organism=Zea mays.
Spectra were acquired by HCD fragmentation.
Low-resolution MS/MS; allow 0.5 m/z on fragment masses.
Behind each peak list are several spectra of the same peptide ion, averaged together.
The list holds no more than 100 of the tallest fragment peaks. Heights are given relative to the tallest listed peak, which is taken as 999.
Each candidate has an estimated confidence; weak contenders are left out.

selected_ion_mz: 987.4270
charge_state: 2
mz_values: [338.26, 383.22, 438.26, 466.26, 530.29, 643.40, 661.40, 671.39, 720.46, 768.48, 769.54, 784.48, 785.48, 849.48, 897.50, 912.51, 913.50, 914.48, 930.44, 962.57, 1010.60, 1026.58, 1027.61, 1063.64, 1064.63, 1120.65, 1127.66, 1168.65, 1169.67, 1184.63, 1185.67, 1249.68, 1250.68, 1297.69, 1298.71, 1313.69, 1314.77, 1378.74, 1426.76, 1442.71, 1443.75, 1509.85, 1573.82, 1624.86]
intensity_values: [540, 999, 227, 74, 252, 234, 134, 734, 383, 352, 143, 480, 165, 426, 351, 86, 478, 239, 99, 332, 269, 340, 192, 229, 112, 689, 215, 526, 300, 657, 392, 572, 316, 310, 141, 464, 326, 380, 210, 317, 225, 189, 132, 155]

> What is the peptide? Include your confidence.
EGVDMEEGTLEIGM[Oxidation]EYR
Probability correct: 99%
Next best: -

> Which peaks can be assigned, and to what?
383.22 → b4-H2O
671.39 → y5
1184.63 → y10
338.26 → y2
784.48 → y6
913.50 → y7
1313.69 → y11
1185.67 → y10 iso1
1026.58 → y8
1314.77 → y11 iso1
1442.71 → y12
914.48 → y7 iso1
643.40 → b6-H2O
1443.75 → y12 iso1
1127.66 → y9
1027.61 → y8 iso1
785.48 → y6 iso1
661.40 → b6
1573.82 → y13
930.44 → b9-H2O

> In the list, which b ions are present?
b6.